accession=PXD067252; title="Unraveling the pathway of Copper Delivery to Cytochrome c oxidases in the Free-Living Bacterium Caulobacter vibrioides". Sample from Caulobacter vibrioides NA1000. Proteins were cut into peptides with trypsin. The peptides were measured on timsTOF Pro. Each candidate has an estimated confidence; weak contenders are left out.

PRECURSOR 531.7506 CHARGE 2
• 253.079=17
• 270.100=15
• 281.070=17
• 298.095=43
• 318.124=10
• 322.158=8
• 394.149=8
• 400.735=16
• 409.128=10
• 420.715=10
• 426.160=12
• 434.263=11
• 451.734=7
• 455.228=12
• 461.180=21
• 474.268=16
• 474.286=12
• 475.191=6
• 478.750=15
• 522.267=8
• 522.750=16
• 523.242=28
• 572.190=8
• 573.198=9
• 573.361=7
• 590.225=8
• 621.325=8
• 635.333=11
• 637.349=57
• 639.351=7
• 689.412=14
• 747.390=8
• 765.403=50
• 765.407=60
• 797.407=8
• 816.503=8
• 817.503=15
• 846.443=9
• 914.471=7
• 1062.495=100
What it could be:
* C(+57.02)HQYWLR: 99%
Mods: carbamidomethylation on C1 | Formula: C48H67N15O11S | Calculated monoisotopic mass: 1061.4865 Da | Precursor mass error: +0.1 ppm | Matched intensity: 50% | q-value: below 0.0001 | Organism: Caulobacter vibrioides | Neutral mass: 1061.487 Da
Fragment ions:
1062.495	precursor
637.349	y4
765.403	y5
298.095	b2
523.242	precursor-17^2
522.750	precursor-18^2
270.100	a2
426.160	b3
474.286	y3
409.128	b3-17
572.190	b4-17
451.734	y6^2